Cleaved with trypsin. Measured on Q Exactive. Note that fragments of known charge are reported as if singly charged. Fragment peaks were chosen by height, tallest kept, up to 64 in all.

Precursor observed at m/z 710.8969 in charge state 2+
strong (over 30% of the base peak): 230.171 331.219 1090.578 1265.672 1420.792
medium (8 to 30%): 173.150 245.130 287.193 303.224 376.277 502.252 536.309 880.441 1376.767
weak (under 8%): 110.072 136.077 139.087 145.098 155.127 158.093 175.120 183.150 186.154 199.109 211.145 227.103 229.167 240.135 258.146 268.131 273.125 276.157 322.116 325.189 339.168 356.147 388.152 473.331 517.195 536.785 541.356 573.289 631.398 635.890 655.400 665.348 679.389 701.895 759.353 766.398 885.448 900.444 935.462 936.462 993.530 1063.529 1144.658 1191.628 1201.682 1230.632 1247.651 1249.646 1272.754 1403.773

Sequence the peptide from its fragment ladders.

A neutral mass of 1419.779 Da follows from the precursor at m/z 710.8969 with charge 2+.

Reading from the C-terminal end, the y series starts at water plus a proton (19.018):
y1 376.277: +357.259 = K(+229.16)
y2 536.309: +160.032 = C(+57.02)
y3 665.348: +129.039 = E
y4 766.398: +101.050 = T
y5 880.441: +114.043 = N
y6 993.530: +113.089 = L/I
y7 1090.578: +97.048 = P
From the end of the y ladder to the whole peptide (MH+): 330.21 = T with the terminal +229.16

b-ion ladder, read starting at the N-terminus, from a single proton (1.007):
b1 331.219: +330.212 = T with the terminal +229.16
b3 541.356: +210.137 = a gap that fits L/I + P (order open)
b4 655.400: +114.044 = N

Peptide: [+229.1629]-TPLNTEC[+57.0215]K[+229.1629] | calculated mass: 1419.780 Da. Telling L from I takes more than these masses.

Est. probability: 0.99
Peak identities:
| m/z | ion |
|---|---|
| 230.171 | whole tag |
| 303.224 | a1 |
| 325.189 | internal PLN |
| 331.219 | b1 |
| 376.277 | y1 |
| 536.309 | y2 |
| 536.785 | y7-H2O++ |
| 541.356 | b3 |
| 655.400 | b4 |
| 665.348 | y3 |
| 701.895 | precursor-H2O++ |
| 766.398 | y4 |
| 880.441 | y5 |
| 993.530 | y6 |
| 1090.578 | y7 |
| 1420.792 | precursor |